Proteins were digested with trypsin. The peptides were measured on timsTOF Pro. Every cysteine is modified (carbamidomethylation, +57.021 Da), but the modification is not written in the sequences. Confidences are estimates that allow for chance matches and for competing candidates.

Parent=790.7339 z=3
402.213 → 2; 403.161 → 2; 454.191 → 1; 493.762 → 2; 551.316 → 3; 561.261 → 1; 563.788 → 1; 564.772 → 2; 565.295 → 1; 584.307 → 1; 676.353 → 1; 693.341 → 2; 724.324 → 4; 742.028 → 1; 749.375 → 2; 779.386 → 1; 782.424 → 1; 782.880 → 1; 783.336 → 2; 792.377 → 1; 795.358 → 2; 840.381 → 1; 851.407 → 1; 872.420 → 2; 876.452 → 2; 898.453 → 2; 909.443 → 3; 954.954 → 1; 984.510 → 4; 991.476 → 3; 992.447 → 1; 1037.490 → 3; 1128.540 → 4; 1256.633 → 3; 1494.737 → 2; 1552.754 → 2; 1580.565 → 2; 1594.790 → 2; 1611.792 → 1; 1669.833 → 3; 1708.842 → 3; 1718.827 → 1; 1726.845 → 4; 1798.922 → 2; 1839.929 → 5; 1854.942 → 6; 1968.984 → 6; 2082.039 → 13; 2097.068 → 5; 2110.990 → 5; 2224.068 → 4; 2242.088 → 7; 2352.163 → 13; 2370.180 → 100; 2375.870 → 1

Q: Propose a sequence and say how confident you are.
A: KCLELGGNLASVHDSHTSGFLK
Posterior probability: 0.99

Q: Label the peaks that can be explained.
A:
mz,ion
2370.180,parent
2082.039,y20
2242.088,y21
1968.984,y19
1839.929,y18
2110.990,b20
1726.845,y17
1128.540,y10
2224.068,b21
991.476,y9
551.316,y5
1669.833,y16
1708.842,y17-18
564.772,y10^2
403.161,int. CLE
1494.737,b14
876.452,y8
693.341,y13^2
872.420,b8
402.213,b3
1594.790,y15-18
1718.827,b16
851.407,b16-17^2
782.880,b15-17^2
563.788,b11-17^2

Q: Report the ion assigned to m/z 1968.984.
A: The identity of the m/z 1968.984 peak is y19: the last 19 residues (ELGGNLASVHDSHTSGFLK), charge 1+.

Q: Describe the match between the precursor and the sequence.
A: m/z (calc) = 790.7339; error = 0.0 ppm.

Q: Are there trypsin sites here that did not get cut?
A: missed=1; after K1.

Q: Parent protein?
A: Ladderlectin-like (LOC113044509, A0A6P6JKR6, Carassius auratus), residues 54 to 75; the same sequence is also encoded elsewhere (other genes: 2).